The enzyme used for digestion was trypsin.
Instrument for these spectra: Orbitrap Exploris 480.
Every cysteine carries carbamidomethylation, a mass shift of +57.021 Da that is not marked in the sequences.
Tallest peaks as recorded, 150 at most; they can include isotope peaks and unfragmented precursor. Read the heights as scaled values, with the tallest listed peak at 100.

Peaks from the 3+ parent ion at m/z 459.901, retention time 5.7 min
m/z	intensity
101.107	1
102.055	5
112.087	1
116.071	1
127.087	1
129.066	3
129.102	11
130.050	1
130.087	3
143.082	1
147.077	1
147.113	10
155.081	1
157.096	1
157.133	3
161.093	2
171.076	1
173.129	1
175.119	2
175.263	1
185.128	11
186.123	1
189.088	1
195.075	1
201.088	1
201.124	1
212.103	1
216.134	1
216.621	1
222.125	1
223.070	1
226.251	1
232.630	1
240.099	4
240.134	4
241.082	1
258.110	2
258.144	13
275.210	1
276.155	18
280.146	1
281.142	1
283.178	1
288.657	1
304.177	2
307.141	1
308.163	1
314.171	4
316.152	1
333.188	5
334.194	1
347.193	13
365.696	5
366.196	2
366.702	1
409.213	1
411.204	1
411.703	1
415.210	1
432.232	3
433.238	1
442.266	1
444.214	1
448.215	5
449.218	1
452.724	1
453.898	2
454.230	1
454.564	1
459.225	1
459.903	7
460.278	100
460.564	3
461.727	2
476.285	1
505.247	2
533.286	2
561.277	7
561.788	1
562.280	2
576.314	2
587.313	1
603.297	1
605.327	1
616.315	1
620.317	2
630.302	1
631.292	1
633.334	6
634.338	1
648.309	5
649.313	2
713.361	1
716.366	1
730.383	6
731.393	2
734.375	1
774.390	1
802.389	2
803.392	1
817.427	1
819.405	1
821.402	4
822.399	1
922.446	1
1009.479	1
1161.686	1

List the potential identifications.
RFQESPGKDGTR
Confidence: very high, 99%

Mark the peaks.
* 459.903 = precursor^3
* 561.277 = b4
* 633.334 = y6
* 730.383 = y7
* 365.696 = y7^2
* 333.188 = y3
* 648.309 = b5
* 102.055 = imm. E
* 448.215 = y4
* 432.232 = b3
* 366.196 = y7^2+i
* 453.898 = precursor-H2O^3
* 562.280 = b4+i
* 620.317 = a5
* 533.286 = a4
* 649.313 = b5+i
* 304.177 = b2
* 731.393 = y7+i
* 175.119 = y1
* 802.389 = b7
* 576.314 = y5
* 634.338 = y6+i
* 454.564 = precursor-H2O^3+2i
* 454.230 = precursor-H2O^3+i
* 449.218 = y4+i
* 630.302 = b5-H2O
* 803.392 = b7+i
* 433.238 = b3+i
* 409.213 = y8^2
* 280.146 = y5-NH3^2
* 308.163 = y6-H2O^2
* 216.621 = b3^2
* 774.390 = a7
* 334.194 = y3+i
* 713.361 = y7-NH3
* 281.142 = b4^2
* 288.657 = y5^2
* 283.178 = internal-PGK
* 415.210 = b3-NH3
* 101.107 = imm. K
* 112.087 = imm. R-NH3
Probably co-isolated: EQLSTSEENSKK, charge 3, m/z 460.56; its peaks: y1 147.113, b2 258.110, y4 476.285, y5 605.327, y7 821.402, y8 922.446, y9 1009.479